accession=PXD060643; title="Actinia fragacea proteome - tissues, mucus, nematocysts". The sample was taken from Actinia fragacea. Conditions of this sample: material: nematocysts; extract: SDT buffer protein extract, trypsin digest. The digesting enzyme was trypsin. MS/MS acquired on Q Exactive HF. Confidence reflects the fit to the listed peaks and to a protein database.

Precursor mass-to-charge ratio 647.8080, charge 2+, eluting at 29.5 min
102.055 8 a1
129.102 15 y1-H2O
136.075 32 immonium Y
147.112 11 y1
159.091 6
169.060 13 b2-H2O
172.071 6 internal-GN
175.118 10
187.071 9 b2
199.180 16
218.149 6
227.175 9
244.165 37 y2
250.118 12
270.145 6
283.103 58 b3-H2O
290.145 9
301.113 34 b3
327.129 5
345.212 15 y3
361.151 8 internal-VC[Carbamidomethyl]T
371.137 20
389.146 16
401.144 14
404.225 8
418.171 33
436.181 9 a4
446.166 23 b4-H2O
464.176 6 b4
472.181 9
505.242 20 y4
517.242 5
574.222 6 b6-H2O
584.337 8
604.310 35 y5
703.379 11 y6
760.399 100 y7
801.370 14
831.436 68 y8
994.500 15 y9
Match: EGNYAGVVC[Carbamidomethyl]TPK (firm)
Mods: carbamidomethylation on C9; Mass error: -0.7 ppm; Matched intensity: 72%; Bond coverage: 10 of 11; Specificity: one end was not made by the enzyme